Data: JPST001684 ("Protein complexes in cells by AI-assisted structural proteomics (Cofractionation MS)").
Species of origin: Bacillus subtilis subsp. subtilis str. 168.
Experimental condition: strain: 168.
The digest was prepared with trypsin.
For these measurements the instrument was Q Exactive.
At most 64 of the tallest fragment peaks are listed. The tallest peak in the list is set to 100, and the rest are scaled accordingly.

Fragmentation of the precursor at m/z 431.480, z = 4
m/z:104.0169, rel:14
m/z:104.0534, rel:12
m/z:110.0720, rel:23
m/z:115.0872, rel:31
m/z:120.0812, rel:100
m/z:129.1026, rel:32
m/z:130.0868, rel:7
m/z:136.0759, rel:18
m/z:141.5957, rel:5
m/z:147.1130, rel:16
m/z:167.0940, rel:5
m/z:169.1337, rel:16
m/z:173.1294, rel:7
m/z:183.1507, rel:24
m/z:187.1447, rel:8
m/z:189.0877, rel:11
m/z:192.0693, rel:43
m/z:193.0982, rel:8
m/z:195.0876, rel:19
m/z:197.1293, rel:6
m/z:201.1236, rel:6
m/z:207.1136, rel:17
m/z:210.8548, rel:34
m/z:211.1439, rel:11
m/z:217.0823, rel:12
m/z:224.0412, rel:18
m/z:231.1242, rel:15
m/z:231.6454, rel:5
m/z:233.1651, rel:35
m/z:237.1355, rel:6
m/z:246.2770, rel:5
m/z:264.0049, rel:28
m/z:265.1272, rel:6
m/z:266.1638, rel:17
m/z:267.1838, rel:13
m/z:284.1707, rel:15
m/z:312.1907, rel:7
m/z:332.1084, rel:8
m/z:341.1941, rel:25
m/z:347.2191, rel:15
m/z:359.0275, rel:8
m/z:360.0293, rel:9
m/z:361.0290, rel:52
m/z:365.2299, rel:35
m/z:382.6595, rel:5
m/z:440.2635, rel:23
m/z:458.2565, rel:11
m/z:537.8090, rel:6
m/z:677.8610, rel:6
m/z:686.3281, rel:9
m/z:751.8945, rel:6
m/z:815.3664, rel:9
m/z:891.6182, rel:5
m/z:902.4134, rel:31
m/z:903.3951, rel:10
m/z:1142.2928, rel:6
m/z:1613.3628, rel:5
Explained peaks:
- 147.1130: y(1)
- 284.1707: y(2)
- 341.1941: y(3)
- 440.2635: y(4)
- 686.3281: y(6)
- 815.3664: y(7)
- 902.4134: y(8)
- 266.1638: b(2)
- 365.2299: b(3)
- 231.6454: b(4) 2+
- 129.1026: y(1)-H2O
- 130.0868: y(1)-NH3
- 347.2191: b(3)-H2O
- 332.1084: int SED
- 104.0534: imm M
- 110.0720: imm H
- 120.0812: imm F
Possible peptides:
* KHVPVFISEDMVGHK - firm
Elemental formula: C78H123N21O21S | Calculated mass: 1721.8923 Da | Matched intensity: 41% | Cleavages seen: 10 of 14 | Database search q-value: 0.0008 | Protein match: Small ribosomal subunit protein uS19 (rpsS, P21476) | Residues: 56-70 | Observed mass: 1721.891 Da